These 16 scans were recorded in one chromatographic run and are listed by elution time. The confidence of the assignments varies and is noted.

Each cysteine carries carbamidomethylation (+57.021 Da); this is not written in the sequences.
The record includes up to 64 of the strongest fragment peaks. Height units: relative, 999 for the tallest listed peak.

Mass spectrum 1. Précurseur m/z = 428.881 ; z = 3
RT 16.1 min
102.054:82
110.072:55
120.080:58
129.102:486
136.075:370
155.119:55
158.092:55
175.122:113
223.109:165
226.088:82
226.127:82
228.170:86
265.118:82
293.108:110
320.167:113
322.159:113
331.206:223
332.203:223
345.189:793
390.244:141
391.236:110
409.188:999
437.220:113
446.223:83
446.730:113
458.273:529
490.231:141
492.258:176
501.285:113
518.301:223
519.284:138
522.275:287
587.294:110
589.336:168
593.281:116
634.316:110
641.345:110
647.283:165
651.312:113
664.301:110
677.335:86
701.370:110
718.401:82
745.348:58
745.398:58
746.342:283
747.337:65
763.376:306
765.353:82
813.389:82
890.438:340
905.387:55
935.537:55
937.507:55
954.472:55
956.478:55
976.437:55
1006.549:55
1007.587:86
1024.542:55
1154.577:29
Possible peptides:
1. VKYENELSM(+15.99)R, 0.99
Theoretical neutral mass: 1283.6180 Da
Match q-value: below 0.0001
Order taken from the database: none
Marked peaks:
175.122  y1
322.159  y2
409.188  y3
522.275  y4
651.312  y5
765.353  y6
593.281  y9²⁺
228.170  b2
391.236  b3
634.316  b5
763.376  b6
158.092  y1-NH3
345.189  y3-CH4SO
458.273  y4-CH4SO
747.337  y6-H2O
745.348  b6-H2O
746.342  b6-NH3
102.054  immonium E
136.075  immonium Y

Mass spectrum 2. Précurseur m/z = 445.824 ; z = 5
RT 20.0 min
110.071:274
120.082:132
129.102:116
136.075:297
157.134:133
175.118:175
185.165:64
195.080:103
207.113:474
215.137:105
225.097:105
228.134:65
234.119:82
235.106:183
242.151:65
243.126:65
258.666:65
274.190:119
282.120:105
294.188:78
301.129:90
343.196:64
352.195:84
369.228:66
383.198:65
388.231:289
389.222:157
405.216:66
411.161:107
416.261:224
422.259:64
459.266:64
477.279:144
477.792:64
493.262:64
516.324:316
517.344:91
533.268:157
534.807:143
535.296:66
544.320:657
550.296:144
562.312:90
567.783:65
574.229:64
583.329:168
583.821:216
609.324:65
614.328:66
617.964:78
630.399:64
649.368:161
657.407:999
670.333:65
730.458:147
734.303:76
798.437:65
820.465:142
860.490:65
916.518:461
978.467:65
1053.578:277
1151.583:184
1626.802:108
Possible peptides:
1. LNFSHGSHEYHGETIKNVR, 0.99
Theoretical neutral mass: 2224.0774 Da
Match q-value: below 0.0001
Order taken from the database: L1-N2, F3-H5, G6-Y10, G12-E13, T14-I15
Marked peaks:
175.118  y1
274.190  y2
388.231  y3
516.324  y4
258.666  y4²⁺
730.458  y6
916.518  y8
1053.578  y9
1626.802  y14
228.134  b2
282.120  SHG internal
411.161  GSHE internal
110.071  immonium H
120.082  immonium F
136.075  immonium Y

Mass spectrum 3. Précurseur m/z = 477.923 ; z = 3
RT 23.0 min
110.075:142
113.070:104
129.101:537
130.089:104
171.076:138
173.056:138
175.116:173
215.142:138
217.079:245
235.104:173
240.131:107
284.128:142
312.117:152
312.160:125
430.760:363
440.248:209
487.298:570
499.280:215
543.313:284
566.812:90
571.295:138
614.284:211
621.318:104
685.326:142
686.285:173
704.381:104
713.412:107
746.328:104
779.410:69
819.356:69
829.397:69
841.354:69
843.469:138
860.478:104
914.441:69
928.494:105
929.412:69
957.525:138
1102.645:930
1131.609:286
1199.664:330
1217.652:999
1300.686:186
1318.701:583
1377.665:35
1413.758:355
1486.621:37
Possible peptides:
1. (+42.01)-ATDELSSKLNRR, 0.99
Theoretical neutral mass: 1430.7478 Da
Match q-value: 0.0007
Order taken from the database: K8-R11
Marked peaks:
175.116  y1
430.760  y7²⁺
487.298  y8²⁺
1102.645  y9
1217.652  y10
1318.701  y11
746.328  b7
843.469  y7-NH3
543.313  y9-NH3²⁺
1199.664  y10-H2O
1300.686  y11-H2O
312.117  b3-H2O

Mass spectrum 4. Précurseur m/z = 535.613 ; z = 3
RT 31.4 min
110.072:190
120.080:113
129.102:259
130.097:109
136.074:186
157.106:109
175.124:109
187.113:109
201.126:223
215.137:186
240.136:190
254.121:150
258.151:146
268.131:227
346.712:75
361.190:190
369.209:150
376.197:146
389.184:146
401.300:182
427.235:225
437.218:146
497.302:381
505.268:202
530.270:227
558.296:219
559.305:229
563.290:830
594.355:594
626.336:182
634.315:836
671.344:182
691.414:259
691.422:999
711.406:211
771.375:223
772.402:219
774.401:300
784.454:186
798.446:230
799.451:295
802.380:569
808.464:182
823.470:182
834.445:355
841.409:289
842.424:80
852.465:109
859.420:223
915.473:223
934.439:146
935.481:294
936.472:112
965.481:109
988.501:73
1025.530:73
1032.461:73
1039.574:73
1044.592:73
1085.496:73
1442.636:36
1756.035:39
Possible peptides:
1. RPAESVMYLSQAPR, 0.90
Theoretical neutral mass: 1603.8141 Da
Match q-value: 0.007
Order taken from the database: R1-V6, S10-R14
Marked peaks:
558.296  y5
834.445  y7
965.481  y8
771.375  b7
934.439  b8
157.106  y1-H2O
136.074  immonium Y

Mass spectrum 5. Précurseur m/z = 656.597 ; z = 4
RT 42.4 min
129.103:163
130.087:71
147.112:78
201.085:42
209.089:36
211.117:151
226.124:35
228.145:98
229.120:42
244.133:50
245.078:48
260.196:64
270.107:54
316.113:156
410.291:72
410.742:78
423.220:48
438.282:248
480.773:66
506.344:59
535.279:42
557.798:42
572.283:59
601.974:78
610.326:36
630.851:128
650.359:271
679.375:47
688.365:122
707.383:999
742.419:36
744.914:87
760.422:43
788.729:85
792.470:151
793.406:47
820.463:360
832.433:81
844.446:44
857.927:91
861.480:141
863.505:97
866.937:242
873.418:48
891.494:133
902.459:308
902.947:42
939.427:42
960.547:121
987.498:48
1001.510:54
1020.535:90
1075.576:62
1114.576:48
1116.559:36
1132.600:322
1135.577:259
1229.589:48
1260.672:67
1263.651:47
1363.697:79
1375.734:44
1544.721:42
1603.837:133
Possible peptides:
1. ARPLPDGLAEDIDKGDVTSRQELK, 0.99
Theoretical neutral mass: 2622.3613 Da
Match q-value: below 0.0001
Order taken from the database: A1-R2, P3-L4, P5-D6, S19-E22
Marked peaks:
147.112  y1
260.196  y2
760.422  y6
861.480  y7
960.547  y8
480.773  y8²⁺
1075.576  y9
1132.600  y10
1260.672  y11
630.851  y11²⁺
1375.734  y12
688.365  y12²⁺
744.914  y13²⁺
1603.837  y14
535.279  y14³⁺
866.937  y15²⁺
902.459  y16²⁺
601.974  y16³⁺
987.498  y18²⁺
228.145  b2
438.282  b4
650.359  b6
707.383  b7
820.463  b8
410.742  b8²⁺
891.494  b9
1020.535  b10
1135.577  b11
1363.697  b13
832.433  b16²⁺
788.729  b22³⁺
129.103  y1-H2O
130.087  y1-NH3
742.419  y6-H2O
844.446  y7-NH3
1114.576  y10-H2O
557.798  y10-H2O²⁺
793.406  y14-H2O²⁺
857.927  y15-H2O²⁺
211.117  b2-NH3
792.470  a8
863.505  a9
201.085  AE internal
229.120  DI internal
245.078  ED internal
270.107  PDG internal
316.113  AED internal

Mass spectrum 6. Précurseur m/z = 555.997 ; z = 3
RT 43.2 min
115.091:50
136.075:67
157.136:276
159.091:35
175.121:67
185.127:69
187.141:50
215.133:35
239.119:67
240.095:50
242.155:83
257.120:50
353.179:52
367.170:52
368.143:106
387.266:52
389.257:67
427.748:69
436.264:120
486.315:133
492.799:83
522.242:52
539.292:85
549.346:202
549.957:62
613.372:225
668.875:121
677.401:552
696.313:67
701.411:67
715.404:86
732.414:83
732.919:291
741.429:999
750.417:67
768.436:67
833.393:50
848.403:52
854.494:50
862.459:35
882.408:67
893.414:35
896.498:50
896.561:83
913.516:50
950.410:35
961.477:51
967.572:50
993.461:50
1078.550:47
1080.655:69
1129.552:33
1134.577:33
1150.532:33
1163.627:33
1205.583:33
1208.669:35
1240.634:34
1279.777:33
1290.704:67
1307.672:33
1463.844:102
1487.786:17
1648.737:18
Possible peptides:
1. ALQQQLLREQALVR, 0.99
Theoretical neutral mass: 1664.9686 Da
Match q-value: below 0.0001
Order taken from the database: A1-L2, E9-Q10, L12-V13
Marked peaks:
175.121  y1
387.266  y3
715.404  y6
436.264  y7²⁺
492.799  y8²⁺
549.346  y9²⁺
613.372  y10²⁺
677.401  y11²⁺
741.429  y12²⁺
185.127  b2
1208.669  b10
854.494  y7-NH3
427.748  y7-NH3²⁺
967.572  y8-NH3
1080.655  y9-NH3
668.875  y11-NH3²⁺
1463.844  y12-H2O
732.414  y12-H2O²⁺
732.919  y12-NH3²⁺
157.136  a2

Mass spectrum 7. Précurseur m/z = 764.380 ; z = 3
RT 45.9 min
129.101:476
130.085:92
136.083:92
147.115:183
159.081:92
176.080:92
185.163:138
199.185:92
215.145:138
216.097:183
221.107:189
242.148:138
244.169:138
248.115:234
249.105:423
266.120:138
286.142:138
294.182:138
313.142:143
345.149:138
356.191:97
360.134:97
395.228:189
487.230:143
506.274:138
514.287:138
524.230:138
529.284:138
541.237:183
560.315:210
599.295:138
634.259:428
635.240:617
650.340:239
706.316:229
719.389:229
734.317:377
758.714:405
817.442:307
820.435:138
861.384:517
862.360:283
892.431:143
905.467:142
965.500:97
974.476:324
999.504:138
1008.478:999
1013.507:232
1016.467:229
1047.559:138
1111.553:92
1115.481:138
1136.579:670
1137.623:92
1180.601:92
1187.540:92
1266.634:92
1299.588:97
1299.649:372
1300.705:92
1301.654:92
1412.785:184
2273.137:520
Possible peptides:
1. QHEEQVQIYKDELQQTFK, 0.90
Theoretical neutral mass: 2290.1230 Da
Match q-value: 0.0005
Order taken from the database: Q1-H2, E3-Q5, V6-I8, K10-Q15
Marked peaks:
147.115  y1
294.182  y2
395.228  y3
1136.579  y9
1299.649  y10
650.340  y10²⁺
820.435  y13²⁺
1013.507  y16²⁺
266.120  b2
129.101  y1-H2O
130.085  y1-NH3
248.115  b2-H2O
634.259  b5-H2O
635.240  b5-NH3
734.317  b6-NH3
861.384  b7-H2O
862.360  b7-NH3
974.476  b8-H2O
1266.634  b10-NH3
758.714  precursor-NH3³⁺
242.148  QI internal
356.191  QVQ internal

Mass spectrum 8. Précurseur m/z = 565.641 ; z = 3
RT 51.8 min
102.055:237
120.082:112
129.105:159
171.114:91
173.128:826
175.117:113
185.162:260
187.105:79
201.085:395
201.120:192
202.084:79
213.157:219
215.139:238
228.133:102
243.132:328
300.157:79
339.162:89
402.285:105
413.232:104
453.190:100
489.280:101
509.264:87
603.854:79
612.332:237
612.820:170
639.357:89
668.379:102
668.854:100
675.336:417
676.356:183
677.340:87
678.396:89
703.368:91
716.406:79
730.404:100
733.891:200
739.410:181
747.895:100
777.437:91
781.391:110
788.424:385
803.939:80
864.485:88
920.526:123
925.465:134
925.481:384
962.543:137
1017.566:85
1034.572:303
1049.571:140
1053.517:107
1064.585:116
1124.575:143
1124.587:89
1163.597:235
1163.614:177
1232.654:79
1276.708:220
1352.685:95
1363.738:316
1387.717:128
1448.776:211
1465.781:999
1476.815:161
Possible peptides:
1. SINSGGHKLGLGLELEA, 0.90
Theoretical neutral mass: 1693.8999 Da
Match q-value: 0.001
Order taken from the database: S1-I2, N3-K8, L9-L11, G12-E14, E16-A17
Marked peaks:
747.895  y15²⁺
201.120  b2
781.391  b8
1064.585  b11
1363.738  b14
1476.815  b15
201.085  y2-H2O
1276.708  y13-NH3
730.404  b15-NH3²⁺
173.128  a2
228.133  GLG internal
102.055  immonium E

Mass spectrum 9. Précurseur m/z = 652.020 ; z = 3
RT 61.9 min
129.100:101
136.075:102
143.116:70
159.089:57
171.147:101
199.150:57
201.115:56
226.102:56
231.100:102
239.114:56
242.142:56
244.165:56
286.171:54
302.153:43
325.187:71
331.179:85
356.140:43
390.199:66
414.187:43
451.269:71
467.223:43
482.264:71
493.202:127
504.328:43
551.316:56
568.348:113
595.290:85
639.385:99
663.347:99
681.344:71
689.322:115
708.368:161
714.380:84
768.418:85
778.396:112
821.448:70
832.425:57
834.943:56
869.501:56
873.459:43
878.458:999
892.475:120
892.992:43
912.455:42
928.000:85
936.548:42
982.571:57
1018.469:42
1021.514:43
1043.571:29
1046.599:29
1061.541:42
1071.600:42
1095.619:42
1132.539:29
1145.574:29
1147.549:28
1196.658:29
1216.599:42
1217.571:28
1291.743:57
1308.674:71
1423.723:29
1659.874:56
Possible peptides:
1. VVSLTEYRQGLQEYLR, 0.99
Theoretical neutral mass: 1953.0320 Da
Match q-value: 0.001
Order taken from the database: V2-S3, T5-E6, Y7-Q9, Q12-E13, Y14-R16
Marked peaks:
451.269  y3
708.368  y5
821.448  y6
878.458  y7
663.347  y10²⁺
778.396  y12²⁺
834.943  y13²⁺
928.000  y15²⁺
286.171  b3
1308.674  y10-NH3
171.147  a2
136.075  immonium Y

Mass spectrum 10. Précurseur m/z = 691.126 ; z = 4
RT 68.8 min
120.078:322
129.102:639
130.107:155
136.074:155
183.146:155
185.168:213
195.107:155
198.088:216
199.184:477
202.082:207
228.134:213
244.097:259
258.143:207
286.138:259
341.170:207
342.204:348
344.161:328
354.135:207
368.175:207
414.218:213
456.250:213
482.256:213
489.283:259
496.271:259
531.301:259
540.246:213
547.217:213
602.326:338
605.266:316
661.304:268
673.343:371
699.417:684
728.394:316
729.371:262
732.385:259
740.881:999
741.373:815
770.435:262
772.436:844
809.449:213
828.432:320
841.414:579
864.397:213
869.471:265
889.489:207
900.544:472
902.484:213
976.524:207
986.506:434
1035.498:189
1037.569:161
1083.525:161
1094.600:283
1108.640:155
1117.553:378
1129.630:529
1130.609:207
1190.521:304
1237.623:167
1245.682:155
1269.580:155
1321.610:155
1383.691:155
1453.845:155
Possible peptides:
1. LISQGASAVILDLPSSDGHKVAAALGDR, 0.90
Theoretical neutral mass: 2760.4770 Da
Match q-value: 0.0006
Order taken from the database: L1-A8, V9-L13, S15-D17, V21-A22, A23-R28
Marked peaks:
602.326  y6
772.436  y8
900.544  y9
1037.569  y10
1094.600  y11
1383.691  y14
740.881  y15²⁺
728.394  b8
902.484  y18-H2O²⁺
482.256  b5-NH3
809.449  b9-H2O
199.184  a2
258.143  SAV internal
286.138  LGD internal
342.204  ILD internal

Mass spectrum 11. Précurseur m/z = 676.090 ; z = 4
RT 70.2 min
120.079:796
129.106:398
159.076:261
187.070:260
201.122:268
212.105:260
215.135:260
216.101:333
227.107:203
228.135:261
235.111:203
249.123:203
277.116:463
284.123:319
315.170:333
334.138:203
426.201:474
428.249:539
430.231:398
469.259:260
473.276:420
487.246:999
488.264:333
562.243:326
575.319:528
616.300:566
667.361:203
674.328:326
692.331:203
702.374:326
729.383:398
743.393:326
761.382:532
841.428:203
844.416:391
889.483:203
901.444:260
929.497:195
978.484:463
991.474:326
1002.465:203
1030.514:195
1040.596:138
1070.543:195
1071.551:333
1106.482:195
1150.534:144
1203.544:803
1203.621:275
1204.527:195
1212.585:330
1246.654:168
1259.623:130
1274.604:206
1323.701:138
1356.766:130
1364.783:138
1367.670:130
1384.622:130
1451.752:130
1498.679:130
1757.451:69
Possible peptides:
1. ADFEVKAPNVDIKAPDFDIEGPEGK, 0.99
Theoretical neutral mass: 2700.3283 Da
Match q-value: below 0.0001
Order taken from the database: A1-D2, E4-V5, K6-A7, P8-V10, D11-K13, P22-K25
Marked peaks:
430.231  y4
487.246  y5
616.300  y6
729.383  y7
844.416  y8
991.474  y9
1106.482  y10
1203.544  y11
1274.604  y12
1070.543  y20²⁺
187.070  b2
334.138  b3
562.243  b5
761.382  b7
1071.551  b10
315.170  y3-H2O
978.484  b18-NH3²⁺
159.076  a2
249.123  FE-CO internal
277.116  FE internal
284.123  APD internal
426.201  PNVD internal
428.249  EVKA internal
120.079  immonium F

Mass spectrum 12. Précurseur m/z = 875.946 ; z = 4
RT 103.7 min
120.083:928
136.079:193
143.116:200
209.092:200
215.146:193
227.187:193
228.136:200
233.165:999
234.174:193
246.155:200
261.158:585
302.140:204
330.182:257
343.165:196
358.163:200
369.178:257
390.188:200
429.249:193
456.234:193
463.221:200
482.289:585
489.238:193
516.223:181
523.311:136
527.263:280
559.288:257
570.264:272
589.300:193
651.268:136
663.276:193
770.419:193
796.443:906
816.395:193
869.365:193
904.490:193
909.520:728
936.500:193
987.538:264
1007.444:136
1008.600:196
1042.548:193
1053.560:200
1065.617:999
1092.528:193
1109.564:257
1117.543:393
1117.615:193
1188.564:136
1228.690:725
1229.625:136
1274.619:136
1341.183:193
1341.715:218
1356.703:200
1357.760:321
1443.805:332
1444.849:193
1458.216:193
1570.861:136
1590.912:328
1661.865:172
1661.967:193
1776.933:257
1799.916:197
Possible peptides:
1. LFVGGLSFDTTEQSLEDAFSKYGVITNVHVAR, 0.90
Theoretical neutral mass: 3499.7623 Da
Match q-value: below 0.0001
Order taken from the database: L1-F2, V3-D9, T10-Q13, S14-E16, D17-F19, S20-K21, T26-V28, H29-V30
Marked peaks:
246.155  y2
482.289  y4
796.443  y7
909.520  y8
1008.600  y9
1065.617  y10
1228.690  y11
1443.805  y13
1776.933  y16
1053.560  y19²⁺
261.158  b2
936.500  b9
1109.564  b31³⁺
1274.619  y23-NH3²⁺
233.165  a2
228.136  GGL internal
358.163  LED internal
463.221  LSFD internal
120.083  immonium F

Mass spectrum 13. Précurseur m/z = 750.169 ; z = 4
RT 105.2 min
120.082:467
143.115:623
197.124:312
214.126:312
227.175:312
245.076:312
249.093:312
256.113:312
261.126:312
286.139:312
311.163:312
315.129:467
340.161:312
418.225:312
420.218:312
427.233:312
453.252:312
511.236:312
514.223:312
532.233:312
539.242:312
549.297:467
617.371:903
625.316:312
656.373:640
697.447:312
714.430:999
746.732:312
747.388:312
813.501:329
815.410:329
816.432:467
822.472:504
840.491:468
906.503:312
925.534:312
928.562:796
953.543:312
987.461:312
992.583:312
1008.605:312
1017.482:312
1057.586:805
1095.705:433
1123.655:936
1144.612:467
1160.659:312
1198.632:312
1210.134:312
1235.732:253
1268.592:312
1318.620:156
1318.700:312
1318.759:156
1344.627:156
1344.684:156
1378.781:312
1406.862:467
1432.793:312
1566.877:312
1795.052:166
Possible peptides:
1. AVLATLRPSTLPSVCLGGFEITPPVVFR, 0.90
Theoretical neutral mass: 2996.6521 Da
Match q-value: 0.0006
Order taken from the database: A1-V14, G17-F19, I21-T22, P24-R28
Marked peaks:
617.371  y5
714.430  y6
928.562  y8
1057.586  y9
1318.700  y12
1406.862  b14
1566.877  b15
840.491  b16²⁺
992.583  b10-H2O
143.115  a2
286.139  PST internal
120.082  immonium F

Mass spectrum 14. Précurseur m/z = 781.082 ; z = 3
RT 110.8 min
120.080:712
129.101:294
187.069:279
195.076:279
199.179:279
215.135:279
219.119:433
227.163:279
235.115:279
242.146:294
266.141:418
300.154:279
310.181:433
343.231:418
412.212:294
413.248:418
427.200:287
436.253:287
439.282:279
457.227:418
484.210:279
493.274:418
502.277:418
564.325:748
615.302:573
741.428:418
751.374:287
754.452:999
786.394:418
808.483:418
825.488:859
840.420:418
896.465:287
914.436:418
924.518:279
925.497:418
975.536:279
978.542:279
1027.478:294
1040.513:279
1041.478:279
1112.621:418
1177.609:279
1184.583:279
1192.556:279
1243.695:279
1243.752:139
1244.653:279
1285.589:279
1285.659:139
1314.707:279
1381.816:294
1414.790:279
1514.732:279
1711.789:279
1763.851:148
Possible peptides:
1. VDELSALDALAGDFVAPVQSVPK, 0.90
Theoretical neutral mass: 2340.2213 Da
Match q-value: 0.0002
Order taken from the database: V1-L4, S5-A6, L7-A9, A11-V15, P17-S20, V21-K23
Marked peaks:
343.231  y3
754.452  y7
825.488  y8
413.248  y8²⁺
1314.707  y13
457.227  b4
615.302  b6
914.436  b9
129.101  y1-H2O
300.154  ALD internal
120.080  immonium F

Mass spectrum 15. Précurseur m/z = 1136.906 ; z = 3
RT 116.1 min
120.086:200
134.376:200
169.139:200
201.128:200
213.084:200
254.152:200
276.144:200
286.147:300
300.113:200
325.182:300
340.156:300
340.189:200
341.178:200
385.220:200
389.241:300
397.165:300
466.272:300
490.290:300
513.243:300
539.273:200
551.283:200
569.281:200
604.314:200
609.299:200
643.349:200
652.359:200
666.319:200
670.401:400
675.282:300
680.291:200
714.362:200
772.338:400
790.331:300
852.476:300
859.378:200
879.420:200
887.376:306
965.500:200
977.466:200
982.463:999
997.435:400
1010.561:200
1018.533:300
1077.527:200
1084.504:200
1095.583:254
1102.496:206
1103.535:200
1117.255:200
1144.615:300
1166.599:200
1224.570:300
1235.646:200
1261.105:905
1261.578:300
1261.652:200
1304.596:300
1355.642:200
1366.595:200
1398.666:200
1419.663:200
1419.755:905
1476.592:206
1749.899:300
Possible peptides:
1. LSSVSITLSPPSDIFDDQSPVGAIFDTETLEK, 0.60
Marked peaks:
389.241  y3
490.290  y4
982.463  y8
1166.599  y10
1419.755  y13
1261.105  y23²⁺
539.273  y9-H2O²⁺
254.152  PVG internal

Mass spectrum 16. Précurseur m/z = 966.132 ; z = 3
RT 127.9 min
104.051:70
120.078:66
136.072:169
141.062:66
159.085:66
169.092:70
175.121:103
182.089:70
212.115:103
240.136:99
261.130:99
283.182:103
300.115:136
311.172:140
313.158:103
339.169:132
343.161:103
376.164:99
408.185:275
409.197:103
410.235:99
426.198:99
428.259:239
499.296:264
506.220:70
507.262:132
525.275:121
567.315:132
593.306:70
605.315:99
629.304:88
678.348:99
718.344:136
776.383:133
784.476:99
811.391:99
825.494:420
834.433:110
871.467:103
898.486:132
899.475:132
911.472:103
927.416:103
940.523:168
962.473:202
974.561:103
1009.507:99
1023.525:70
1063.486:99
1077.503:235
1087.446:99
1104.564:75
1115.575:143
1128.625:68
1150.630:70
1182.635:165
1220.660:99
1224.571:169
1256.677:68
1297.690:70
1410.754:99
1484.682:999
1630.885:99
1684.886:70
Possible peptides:
1. (+42.01)-AGPASVAGDVFVDALPYFDQGYDAPGVR, 0.90
Theoretical neutral mass: 2895.3715 Da
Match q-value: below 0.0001
Order taken from the database: A1-A4, A7-L15, P16-Y17, Q20-D23, P25-V27
Marked peaks:
175.121  y1
428.259  y4
499.296  y5
962.473  y9
1077.503  y10
1224.571  y11
1484.682  y13
339.169  b4
426.198  b5
525.275  b6
409.197  y8-NH3²⁺
408.185  b5-H2O
507.262  b6-H2O
240.136  a3
311.172  a4
343.161  VAGD internal
120.078  immonium F

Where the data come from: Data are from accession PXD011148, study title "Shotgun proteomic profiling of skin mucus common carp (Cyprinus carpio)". Biological source: Cyprinus carpio. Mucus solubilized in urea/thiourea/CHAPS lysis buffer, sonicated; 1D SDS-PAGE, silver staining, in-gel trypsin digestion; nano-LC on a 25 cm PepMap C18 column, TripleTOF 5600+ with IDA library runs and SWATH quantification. Sample details: material: skin mucus; treatment: Ichthyophthirius multifiliis exposure by cohabitation; time: 9 days post-exposure; group: exposed 9 days. Cleaved with trypsin. Data acquired on TripleTOF 5600.